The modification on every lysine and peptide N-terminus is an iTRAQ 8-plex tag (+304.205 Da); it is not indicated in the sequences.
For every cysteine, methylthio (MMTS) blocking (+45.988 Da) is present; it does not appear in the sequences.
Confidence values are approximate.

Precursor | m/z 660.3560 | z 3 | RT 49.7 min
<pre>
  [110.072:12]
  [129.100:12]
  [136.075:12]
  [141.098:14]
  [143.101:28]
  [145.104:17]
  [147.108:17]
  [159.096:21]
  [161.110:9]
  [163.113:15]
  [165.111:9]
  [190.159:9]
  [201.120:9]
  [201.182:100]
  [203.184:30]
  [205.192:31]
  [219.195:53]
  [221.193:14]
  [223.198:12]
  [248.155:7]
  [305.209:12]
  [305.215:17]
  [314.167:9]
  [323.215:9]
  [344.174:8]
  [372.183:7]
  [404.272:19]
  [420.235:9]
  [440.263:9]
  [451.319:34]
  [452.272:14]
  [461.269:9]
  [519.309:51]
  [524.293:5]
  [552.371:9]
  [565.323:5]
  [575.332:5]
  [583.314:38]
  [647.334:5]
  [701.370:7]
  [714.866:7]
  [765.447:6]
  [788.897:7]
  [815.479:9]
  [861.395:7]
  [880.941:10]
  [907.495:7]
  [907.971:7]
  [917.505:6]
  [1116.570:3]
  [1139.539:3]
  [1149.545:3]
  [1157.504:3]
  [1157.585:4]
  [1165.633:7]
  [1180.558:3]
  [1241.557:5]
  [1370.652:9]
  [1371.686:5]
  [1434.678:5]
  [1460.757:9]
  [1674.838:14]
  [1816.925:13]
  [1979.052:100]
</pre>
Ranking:
#1 VDVFREDLCTK (0.99)
PTMs: only the fixed ones; Formula: C72[13C]14H143N21[15N]2O25S2; Cleavages seen: 6 of 10; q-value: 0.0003; Protein match: Proteasome activator complex subunit 1 (PSME1, Q06323); Residues: 14-24; Species: Homo sapiens; Stretches of unproven order: V1-D2, V3-F4, R5-D7
Peak labels: 305.215 tag ion; 451.319 y1; 452.272 b5-H2O++; 519.309 b2; 552.371 y2; 583.314 b7++; 701.370 y3; 765.447 b4; 1460.757 y9; 1979.052 p

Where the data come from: The sample under study is from Homo sapiens. Conditions of this sample: strain: Calu-3; material: cells. The enzyme used for digestion was trypsin. Instrument | TripleTOF 5600.